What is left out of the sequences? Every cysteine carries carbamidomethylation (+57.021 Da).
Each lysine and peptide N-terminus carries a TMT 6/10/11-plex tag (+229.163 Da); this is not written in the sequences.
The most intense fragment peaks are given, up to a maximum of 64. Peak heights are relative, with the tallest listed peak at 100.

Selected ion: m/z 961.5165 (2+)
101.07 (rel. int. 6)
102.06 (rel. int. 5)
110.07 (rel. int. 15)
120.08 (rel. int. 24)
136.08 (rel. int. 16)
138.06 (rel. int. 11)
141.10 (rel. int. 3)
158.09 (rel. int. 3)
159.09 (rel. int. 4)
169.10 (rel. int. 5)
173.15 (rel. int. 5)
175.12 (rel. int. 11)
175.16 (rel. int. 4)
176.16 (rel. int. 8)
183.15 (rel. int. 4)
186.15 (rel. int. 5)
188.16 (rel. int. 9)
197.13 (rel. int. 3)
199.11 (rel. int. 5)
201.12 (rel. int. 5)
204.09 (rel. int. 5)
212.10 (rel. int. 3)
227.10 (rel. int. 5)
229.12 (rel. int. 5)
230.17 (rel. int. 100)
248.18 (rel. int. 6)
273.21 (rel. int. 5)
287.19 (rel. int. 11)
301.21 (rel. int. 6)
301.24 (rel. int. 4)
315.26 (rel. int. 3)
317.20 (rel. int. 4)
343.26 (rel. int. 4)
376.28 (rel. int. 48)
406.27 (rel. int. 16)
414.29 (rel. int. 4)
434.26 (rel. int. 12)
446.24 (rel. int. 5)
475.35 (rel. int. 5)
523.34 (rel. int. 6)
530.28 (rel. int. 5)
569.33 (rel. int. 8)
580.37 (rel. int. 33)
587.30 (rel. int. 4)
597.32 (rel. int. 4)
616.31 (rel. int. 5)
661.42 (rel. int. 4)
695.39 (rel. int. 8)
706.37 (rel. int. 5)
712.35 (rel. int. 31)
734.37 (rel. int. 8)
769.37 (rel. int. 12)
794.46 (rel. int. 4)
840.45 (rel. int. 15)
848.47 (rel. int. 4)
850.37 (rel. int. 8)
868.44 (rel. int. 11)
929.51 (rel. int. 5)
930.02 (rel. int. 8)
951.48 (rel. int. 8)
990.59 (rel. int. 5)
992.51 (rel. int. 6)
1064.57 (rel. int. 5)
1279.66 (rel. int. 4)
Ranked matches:
#1 GFYDGVM[Oxidation]LVDGFK - 99%
Modifications: oxidation on M7; Precursor error: +6.4 ppm; Explained intensity: 63%; Backbone bonds with an ion: 11 of 12; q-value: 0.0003; From protein: Leucine--tRNA ligase, cytoplasmic (Lars1, Q8BMJ2); Order not shown by the fragments: M7-L8
Labelled peaks: 120.08 = immonium F, 136.08 = immonium Y, 230.17 = whole tag, 287.19 = b1, 376.28 = y1, 406.27 = a2, 434.26 = b2, 523.34 = y2, 569.33 = a3, 580.37 = y3, 597.32 = b3, 695.39 = y4, 712.35 = b4, 769.37 = b5, 794.46 = y5, 840.45 = a6, 868.44 = b6, 929.51 = parent-64^2, 930.02 = parent-64^2 iso1, 951.48 = b7-64, 990.59 = y7-64, 1064.57 = b8-64

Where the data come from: In terms of species, the sample is from Mus musculus. The sample: material: skeletal muscle. The digesting enzyme was trypsin. Measured on Q Exactive HF.